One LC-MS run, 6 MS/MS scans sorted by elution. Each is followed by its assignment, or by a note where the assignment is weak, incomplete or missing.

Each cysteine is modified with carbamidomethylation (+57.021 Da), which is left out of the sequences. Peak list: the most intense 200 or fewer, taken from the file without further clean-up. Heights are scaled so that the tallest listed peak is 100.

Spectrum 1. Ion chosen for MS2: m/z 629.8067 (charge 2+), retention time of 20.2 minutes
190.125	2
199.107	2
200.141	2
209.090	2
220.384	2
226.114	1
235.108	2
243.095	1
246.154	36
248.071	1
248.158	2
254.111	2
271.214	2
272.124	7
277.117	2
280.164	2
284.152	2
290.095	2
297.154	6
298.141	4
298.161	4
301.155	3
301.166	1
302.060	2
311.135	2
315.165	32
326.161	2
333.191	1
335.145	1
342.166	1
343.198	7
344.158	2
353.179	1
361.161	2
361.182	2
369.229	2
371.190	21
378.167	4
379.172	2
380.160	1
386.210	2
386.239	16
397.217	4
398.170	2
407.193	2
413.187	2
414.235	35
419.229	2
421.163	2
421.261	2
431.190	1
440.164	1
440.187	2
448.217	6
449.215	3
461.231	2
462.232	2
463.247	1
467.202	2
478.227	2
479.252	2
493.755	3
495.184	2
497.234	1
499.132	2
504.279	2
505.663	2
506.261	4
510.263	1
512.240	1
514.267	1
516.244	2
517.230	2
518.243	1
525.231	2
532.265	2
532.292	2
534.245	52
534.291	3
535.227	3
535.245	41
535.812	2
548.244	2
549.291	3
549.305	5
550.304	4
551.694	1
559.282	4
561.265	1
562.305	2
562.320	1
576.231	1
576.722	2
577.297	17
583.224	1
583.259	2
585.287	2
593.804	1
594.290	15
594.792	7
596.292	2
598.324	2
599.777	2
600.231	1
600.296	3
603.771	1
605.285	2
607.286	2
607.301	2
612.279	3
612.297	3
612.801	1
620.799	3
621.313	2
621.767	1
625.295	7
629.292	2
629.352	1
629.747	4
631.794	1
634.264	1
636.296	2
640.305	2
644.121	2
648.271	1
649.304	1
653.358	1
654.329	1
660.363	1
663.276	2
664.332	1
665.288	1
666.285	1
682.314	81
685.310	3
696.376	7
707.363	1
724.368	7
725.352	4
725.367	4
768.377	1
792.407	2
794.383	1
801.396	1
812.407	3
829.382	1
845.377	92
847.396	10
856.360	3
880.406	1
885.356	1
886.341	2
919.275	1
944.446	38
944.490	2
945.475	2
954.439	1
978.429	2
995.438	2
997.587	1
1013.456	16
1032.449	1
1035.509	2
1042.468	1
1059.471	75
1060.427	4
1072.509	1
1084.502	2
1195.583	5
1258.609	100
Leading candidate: AKDVYFSSDAR 99%
Intensity explained: 63% | Backbone bonds with an ion: 10 of 10 | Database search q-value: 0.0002 | Stretches of unproven order: none
Assigned peaks:
200.141  b2+
235.108  internal FS
246.154  y2+
290.095  internal SSD
297.154  b3-H2O+
298.141  b3-NH3+
315.165  b3+
343.198  internal KDV
344.158  y3-NH3+
361.182  y3+
378.167  internal DVY
379.172  internal DVY M+1
380.160  internal YFS-H2O
386.239  a4+
398.170  internal YFS
414.235  b4+
431.190  y4-NH3+
448.217  y4+
506.261  internal KDVY
517.230  y5-H2O+
525.231  internal DVYF
549.305  a5+
550.304  a5+ M+1
559.282  b5-H2O+
577.297  b5+
585.287  y10-H2O++
594.290  y10++
594.792  y10++ M+1
620.799  precursor-H2O++
665.288  y6-NH3+
682.314  y6+
724.368  b6+
725.367  b6+ M+1
845.377  y7+
944.446  y8+
995.438  b9-H2O+
1013.456  b9+
1059.471  y9+
1084.502  b10+
1258.609  precursor+

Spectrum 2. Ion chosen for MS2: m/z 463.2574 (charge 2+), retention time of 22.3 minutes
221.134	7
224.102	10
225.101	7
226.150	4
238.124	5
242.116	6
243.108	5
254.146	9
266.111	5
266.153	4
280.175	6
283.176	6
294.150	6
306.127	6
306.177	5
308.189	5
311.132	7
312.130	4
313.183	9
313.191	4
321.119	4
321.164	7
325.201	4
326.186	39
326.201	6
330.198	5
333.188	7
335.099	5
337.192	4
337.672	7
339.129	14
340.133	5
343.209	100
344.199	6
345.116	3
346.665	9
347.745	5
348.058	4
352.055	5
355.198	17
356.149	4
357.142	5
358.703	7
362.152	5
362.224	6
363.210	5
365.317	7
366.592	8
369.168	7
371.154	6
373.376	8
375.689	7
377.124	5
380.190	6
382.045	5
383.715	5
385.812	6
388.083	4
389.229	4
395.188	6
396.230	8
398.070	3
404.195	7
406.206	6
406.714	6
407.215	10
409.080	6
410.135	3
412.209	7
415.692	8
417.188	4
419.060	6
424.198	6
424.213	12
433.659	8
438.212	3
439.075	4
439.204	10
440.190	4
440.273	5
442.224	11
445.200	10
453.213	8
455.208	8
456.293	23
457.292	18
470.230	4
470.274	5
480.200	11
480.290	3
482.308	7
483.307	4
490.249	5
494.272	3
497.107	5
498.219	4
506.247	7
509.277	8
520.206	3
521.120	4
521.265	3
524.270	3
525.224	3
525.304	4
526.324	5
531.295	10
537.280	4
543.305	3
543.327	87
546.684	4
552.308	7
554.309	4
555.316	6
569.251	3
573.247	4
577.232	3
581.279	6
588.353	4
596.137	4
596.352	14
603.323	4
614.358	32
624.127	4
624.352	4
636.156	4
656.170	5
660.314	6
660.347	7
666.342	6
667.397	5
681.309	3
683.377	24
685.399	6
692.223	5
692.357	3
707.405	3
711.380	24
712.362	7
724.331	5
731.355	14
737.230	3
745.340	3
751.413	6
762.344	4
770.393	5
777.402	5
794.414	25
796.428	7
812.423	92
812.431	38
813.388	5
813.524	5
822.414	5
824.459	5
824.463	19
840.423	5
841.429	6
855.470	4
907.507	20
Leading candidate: LES(-18.01)ASLPAR 85% / LE(-18.01)SASLPAR 5%
The site of the modification is ambiguous.
Intensity explained: 34% | Backbone bonds with an ion: 7 of 8 | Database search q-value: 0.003 | Stretches of unproven order: P7-A8
Assigned peaks (top candidate):
294.150  b3-H2O+
326.186  y3-NH3+
333.188  y7-H2O++
343.209  y3+
357.142  internal ES(-18.01)AS
406.714  y8++
456.293  y4+
470.230  b5+
525.304  y5-H2O+
543.327  y5+
596.352  y6-H2O+
614.358  y6+
683.377  y7+
751.413  b8+
794.414  y8-H2O+
812.423  y8+

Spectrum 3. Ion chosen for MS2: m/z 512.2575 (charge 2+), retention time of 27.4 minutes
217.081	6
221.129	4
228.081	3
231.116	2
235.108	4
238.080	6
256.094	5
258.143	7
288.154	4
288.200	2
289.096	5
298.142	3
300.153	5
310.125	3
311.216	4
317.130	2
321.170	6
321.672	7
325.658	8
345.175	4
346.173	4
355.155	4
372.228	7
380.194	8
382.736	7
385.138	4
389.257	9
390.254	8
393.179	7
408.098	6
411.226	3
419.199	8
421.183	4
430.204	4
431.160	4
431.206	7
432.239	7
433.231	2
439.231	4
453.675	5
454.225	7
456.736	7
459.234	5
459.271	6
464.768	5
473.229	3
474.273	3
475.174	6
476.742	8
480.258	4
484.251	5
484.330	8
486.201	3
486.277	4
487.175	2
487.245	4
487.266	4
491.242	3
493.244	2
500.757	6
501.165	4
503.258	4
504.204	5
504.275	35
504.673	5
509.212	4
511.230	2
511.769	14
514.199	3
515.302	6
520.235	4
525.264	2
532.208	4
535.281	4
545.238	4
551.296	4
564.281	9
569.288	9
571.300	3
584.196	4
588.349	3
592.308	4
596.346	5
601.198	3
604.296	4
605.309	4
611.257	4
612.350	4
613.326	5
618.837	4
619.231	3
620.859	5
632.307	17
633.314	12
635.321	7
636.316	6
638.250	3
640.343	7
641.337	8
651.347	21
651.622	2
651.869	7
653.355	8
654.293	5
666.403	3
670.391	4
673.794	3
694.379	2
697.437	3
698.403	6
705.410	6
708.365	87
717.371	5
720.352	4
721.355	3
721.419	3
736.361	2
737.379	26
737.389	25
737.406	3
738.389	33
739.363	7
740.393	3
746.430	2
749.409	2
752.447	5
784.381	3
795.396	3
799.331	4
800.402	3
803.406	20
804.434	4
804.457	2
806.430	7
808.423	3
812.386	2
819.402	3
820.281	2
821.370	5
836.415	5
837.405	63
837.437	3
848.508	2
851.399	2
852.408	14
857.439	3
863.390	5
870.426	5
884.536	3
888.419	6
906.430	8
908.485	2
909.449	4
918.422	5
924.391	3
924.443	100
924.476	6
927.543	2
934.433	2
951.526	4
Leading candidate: VSEGFDTLR 99%
Intensity explained: 33% | Backbone bonds with an ion: 7 of 8 | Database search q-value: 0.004 | Stretches of unproven order: L8-R9
Assigned peaks:
288.154  a3+
288.200  y2+
298.142  b3-H2O+
346.173  y6-NH3++
355.155  b4-H2O+
372.228  y3-NH3+
389.257  y3+
419.199  y7++
487.245  y4-NH3+
503.258  precursor-H2O++
504.275  y4+
520.235  b5+
651.347  y5+
708.365  y6+
819.402  y7-H2O+
837.405  y7+
906.430  y8-H2O+
924.443  y8+

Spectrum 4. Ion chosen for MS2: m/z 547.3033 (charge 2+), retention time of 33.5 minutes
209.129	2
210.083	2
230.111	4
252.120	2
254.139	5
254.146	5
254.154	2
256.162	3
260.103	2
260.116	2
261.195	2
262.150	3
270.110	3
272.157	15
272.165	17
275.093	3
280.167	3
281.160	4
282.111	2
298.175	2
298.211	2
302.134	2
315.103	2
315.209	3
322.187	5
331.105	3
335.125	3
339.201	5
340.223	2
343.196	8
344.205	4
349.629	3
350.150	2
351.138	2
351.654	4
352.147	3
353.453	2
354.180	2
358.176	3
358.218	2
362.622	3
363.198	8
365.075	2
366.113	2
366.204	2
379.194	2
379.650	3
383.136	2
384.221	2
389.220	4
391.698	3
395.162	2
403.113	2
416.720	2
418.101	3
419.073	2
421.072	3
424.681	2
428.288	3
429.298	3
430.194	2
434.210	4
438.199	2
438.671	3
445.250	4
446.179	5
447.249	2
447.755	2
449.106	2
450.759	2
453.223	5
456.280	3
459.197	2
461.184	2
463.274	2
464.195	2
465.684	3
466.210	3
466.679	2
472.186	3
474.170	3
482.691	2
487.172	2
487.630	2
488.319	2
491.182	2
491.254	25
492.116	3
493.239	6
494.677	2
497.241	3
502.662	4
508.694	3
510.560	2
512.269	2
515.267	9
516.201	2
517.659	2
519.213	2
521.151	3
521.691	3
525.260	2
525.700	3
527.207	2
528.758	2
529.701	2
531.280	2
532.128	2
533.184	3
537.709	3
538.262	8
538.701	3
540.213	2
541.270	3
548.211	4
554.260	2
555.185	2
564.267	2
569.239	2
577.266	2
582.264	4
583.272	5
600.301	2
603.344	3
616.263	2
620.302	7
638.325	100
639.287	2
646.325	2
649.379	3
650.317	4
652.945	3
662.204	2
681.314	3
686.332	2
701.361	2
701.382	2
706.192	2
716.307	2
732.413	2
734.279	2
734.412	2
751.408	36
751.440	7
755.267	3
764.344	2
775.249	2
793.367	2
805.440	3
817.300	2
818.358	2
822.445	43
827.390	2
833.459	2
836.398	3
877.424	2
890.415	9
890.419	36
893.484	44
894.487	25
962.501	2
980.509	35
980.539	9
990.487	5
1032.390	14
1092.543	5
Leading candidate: LSAALFQTSR 99%
Intensity explained: 44% | Backbone bonds with an ion: 8 of 9 | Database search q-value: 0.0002 | Stretches of unproven order: S9-R10
Assigned peaks:
230.111  internal QT
254.146  b3-H2O+
256.162  internal AAL
262.150  y2+
272.157  b3+
343.196  b4+
363.198  y3+
389.220  internal LFQ
428.288  a5+
447.249  y8++
447.755  y8++ M+1
456.280  b5+
491.254  y4+
603.344  b6+
638.325  y5+
751.408  y6+
822.445  y7+
893.484  y8+
894.487  y8+ M+1
962.501  y9-H2O+
980.509  y9+

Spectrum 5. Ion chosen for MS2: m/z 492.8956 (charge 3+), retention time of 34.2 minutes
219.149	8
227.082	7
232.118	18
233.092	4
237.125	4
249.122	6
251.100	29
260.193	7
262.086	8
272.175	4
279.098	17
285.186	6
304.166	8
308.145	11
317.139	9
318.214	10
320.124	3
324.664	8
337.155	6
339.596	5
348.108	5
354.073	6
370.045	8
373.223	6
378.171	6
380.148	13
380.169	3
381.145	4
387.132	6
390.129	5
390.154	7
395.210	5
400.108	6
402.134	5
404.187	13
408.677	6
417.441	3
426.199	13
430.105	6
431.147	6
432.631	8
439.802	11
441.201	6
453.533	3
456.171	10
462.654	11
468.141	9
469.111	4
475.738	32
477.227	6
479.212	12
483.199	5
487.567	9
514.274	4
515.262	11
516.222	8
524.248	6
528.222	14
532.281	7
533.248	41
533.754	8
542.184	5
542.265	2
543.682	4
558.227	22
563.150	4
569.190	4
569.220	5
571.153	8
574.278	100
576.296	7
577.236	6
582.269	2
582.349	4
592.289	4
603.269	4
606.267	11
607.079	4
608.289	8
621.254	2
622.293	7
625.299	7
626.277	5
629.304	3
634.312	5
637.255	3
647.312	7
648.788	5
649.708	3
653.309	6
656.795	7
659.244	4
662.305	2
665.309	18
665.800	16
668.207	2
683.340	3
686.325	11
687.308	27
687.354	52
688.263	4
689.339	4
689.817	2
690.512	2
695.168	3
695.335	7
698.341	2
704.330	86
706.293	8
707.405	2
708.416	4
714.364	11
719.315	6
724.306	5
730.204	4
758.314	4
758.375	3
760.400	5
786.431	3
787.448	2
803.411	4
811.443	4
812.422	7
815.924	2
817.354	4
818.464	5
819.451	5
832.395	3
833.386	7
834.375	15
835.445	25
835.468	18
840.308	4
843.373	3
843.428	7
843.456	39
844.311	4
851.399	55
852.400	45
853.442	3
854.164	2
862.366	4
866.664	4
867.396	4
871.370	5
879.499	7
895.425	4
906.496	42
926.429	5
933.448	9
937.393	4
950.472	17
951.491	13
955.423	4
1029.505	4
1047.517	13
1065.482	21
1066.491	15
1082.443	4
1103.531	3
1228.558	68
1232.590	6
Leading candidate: FTYDVFGDRNDK 99%
Intensity explained: 37% | Backbone bonds with an ion: 9 of 11 | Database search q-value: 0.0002 | Stretches of unproven order: R9-D11
Assigned peaks:
249.122  b2+
304.166  internal VFG
320.124  internal FGD
426.199  y7++
475.738  y8++
479.212  internal TYDV
514.274  y4-H2O+
515.262  y4-NH3+
524.248  y9-H2O++
532.281  y4+
533.248  y9++
533.754  y9++ M+1
606.267  y10-NH3++
626.277  b5+
629.304  y5-H2O+
647.312  y5+
656.795  b11-H2O++
665.309  y11++
665.800  b11++
686.325  y6-H2O+
687.308  y6-NH3+
704.330  y6+
833.386  y7-H2O+
834.375  y7-NH3+
851.399  y7+
852.400  y7+ M+1
933.448  y8-NH3+
950.472  y8+
1065.482  y9+
1066.491  y9+ M+1
1228.558  y10+

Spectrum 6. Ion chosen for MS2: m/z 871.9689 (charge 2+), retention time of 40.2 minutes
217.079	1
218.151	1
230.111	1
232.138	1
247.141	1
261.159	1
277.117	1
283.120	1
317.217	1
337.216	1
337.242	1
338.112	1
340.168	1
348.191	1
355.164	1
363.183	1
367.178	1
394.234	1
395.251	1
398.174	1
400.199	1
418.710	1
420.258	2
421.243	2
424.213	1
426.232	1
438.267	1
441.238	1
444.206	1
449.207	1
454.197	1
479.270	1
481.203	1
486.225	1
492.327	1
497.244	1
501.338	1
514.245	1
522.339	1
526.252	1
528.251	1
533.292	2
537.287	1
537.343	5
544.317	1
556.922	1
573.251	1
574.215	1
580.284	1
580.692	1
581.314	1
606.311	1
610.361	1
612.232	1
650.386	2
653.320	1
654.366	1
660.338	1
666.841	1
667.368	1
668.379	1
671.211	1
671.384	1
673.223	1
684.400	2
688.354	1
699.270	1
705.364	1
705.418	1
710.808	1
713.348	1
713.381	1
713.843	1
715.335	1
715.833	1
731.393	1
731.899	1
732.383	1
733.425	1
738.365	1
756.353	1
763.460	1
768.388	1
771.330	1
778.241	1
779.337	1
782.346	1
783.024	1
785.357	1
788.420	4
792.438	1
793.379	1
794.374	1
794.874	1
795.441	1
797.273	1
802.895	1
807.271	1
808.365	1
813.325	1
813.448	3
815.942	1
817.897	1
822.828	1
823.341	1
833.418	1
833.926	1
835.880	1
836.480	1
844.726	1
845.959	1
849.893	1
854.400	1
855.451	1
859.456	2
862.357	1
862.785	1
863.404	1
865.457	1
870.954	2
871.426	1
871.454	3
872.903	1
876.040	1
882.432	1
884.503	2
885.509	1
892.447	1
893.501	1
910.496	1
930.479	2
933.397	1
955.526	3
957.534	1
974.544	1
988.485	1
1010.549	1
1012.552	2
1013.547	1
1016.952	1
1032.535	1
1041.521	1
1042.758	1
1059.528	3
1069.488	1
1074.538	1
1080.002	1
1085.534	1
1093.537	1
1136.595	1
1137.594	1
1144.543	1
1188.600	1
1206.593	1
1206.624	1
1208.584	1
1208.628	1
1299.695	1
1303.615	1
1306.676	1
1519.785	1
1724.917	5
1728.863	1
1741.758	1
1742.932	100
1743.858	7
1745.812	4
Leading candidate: QLLT(-18.01)VFEAAGPTSEVAK 35% / something else 65%
Assigned peaks:
218.151  y2+
317.217  y3+
420.258  b4-H2O+
421.243  b4-NH3+
438.267  b4+
533.292  y5+
537.343  b5+
684.400  b6+
713.381  y7-H2O+
731.393  y7+
788.420  y8+
795.441  b7-H2O+
813.448  b7+
859.456  y9+
884.503  b8+
885.509  b8+ M+1
930.479  y10+
955.526  b9+
1012.552  b10+
1013.547  b10+ M+1
1041.521  y11-H2O+
1059.528  y11+
1188.600  y12-H2O+
1206.593  y12+
1742.932  precursor+

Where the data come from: The specimen is from Caulobacter vibrioides NA1000. Experimental condition: strain: NA1000; material: whole cells. Protease for the digest: trypsin. These spectra were measured on timsTOF Pro.